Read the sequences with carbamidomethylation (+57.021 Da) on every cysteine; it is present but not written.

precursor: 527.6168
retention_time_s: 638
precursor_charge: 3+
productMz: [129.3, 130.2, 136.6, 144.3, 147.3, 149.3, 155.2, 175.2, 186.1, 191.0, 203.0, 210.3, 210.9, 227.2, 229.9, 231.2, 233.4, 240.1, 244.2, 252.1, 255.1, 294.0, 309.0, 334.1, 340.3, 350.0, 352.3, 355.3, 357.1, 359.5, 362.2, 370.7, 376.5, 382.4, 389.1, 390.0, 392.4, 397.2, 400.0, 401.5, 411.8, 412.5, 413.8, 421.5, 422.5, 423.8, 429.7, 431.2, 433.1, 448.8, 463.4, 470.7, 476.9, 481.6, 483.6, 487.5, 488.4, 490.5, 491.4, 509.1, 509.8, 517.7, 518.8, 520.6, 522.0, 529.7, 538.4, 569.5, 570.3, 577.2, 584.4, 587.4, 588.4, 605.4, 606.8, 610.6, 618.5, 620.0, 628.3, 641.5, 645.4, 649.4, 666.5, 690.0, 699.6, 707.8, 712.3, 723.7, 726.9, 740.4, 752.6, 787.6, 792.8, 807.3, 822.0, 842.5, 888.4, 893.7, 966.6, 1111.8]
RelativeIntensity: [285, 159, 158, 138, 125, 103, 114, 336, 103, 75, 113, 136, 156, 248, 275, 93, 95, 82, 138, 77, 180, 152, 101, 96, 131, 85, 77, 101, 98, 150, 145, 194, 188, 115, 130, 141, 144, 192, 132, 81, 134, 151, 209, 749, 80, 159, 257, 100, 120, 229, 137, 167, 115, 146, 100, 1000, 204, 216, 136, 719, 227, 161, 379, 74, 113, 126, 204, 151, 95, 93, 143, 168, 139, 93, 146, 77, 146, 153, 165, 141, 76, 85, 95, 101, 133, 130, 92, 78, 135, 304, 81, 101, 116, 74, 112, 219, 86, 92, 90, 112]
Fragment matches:
147.3 y1
487.5 y4
421.5 y7^2+
470.7 y8^2+
520.6 y9^2+
584.4 y10^2+
690.0 y12^2+
203.0 b2
740.4 b7
370.7 b7^2+
966.6 b9
175.2 a2
641.5 y11^2+ or b6
488.4 y4 iso1
Matches:
1) DSPNKVVPEQPSRK | confident, 99%
Modified residues: none
Precursor mass error: -2.1 ppm
Explained intensity: 23%
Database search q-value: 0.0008
Species: Homo sapiens
Precursor neutral mass: 1579.829 Da
Order not shown by the fragments: D1-S2, P3-N4, P8-E9, P11-R13

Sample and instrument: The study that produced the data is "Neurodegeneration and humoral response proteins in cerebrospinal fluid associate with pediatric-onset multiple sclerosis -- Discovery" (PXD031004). The sample derives from Homo sapiens. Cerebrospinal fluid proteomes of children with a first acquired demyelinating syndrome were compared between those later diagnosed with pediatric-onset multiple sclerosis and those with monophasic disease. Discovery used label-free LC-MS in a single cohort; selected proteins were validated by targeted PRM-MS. Experimental condition: material: cerebrospinal fluid; time: first demyelinating attack. The proteins had been digested by trypsin. Acquired on Orbitrap Fusion. Fragment tolerance: 0.5 m/z.